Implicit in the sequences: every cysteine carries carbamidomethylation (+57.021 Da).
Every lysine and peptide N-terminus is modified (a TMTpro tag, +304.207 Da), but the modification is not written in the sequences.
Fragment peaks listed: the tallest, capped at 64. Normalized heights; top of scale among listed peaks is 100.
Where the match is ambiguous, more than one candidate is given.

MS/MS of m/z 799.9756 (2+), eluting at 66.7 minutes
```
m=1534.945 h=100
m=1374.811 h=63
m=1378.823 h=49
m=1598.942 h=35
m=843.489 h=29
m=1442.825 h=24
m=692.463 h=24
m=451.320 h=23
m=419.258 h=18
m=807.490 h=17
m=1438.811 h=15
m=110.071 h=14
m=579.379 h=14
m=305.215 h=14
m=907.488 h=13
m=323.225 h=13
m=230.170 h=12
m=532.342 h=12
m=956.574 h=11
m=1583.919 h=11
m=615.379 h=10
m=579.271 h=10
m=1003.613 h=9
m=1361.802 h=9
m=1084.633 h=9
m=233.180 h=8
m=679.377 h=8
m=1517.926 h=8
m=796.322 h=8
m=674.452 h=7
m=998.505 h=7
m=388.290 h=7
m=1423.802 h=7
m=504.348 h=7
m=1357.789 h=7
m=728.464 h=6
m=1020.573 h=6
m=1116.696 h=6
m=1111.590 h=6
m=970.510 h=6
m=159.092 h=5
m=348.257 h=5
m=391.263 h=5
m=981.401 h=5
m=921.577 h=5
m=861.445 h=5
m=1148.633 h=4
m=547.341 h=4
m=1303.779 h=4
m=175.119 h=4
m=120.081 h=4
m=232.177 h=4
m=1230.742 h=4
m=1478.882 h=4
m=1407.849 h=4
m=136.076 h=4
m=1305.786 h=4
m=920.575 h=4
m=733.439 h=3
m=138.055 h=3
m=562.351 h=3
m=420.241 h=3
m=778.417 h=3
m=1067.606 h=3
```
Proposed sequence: NLM(+15.99)IDIQK - very high, 99%
PTMs: oxidation on M3 | Elemental formula: C58[13C]14H125N13[15N]4O20S | Calculated mass: 1597.9359 Da | Error: +0.5 ppm | Bonds covered: 7 of 7 | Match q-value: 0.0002 | Species: Rattus norvegicus | Observed mass: 1597.937 Da
Assigned peaks: 305.22 = whole tag; 391.26 = a1; 419.26 = b1; 451.32 = y1; 504.35 = a2; 532.34 = b2; 562.35 = y2-NH3; 579.38 = y2; 615.38 = b3-CH4SO; 674.45 = y3-H2O; 679.38 = b3; 692.46 = y3; 728.46 = b4-CH4SO; 807.49 = y4; 843.49 = b5-CH4SO; 907.49 = b5; 920.58 = y5; 956.57 = b6-CH4SO; 1003.61 = y6-CH4SO; 1020.57 = b6; 1067.61 = y6; 1084.63 = b7-CH4SO; 1116.70 = y7-CH4SO; 1148.63 = b7; 1598.94 = parent

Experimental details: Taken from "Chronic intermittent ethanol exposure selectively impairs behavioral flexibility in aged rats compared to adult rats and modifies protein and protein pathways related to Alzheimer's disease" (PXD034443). In terms of species, the sample is from Rattus norvegicus. Recorded for this sample: material: hippocampus; time: aged (70 weeks old at start); tmt mix: ethanol gavage and water gavage rats; fraction: 8. Enzyme used for proteolysis: trypsin. Acquisition was done on Q Exactive HF.